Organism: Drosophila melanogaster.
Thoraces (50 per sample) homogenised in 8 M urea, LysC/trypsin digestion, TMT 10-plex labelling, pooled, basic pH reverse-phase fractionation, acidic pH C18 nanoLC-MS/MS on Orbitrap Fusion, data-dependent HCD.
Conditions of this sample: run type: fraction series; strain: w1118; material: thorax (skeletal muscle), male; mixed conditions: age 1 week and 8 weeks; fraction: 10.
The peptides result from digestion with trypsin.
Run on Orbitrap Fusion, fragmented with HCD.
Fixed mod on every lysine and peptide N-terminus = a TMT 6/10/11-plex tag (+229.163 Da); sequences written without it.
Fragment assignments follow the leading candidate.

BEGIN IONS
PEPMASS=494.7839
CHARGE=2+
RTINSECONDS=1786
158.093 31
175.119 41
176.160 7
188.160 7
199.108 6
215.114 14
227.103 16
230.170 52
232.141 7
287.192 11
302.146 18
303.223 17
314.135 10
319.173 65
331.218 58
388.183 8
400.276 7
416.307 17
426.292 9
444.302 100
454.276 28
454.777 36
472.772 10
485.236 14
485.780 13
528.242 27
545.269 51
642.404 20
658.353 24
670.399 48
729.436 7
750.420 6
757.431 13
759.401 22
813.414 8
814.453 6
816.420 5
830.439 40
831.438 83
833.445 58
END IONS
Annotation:
m/z 175.119: y1 +R
m/z 232.141: y2 +G
m/z 319.173: y3 +S
m/z 545.269: y5 +PE
m/z 658.353: y6 +L
m/z 331.218: b1 +T
m/z 444.302: b2 +L
m/z 670.399: b4 +PE
m/z 757.431: b5 +S
m/z 814.453: b6 +G
m/z 158.093: y1-NH3
m/z 215.114: y2-NH3
m/z 302.146: y3-NH3
m/z 528.242: y5-NH3
m/z 426.292: b2-H2O
m/z 303.223: a1
m/z 416.307: a2
m/z 642.404: a4
m/z 729.436: a5
m/z 485.780: prec-H2O++
m/z 199.108: int. PE-CO
m/z 227.103: int. PE
m/z 314.135: int. PES
m/z 230.170: tag ion
Best candidate: TLPESGR, probability 99%
PTMs: only the fixed ones | Elemental formula: C39[13C]4H74N11[15N]O14 | Monoisotopic mass: 987.5552 Da | Matched intensity: 66% | Bond coverage: 5 of 6 | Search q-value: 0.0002 | Source protein: IP16508p (Dmel\CG10799, A1Z9B5) | Location: 153-159 | Observed mass: 987.553 Da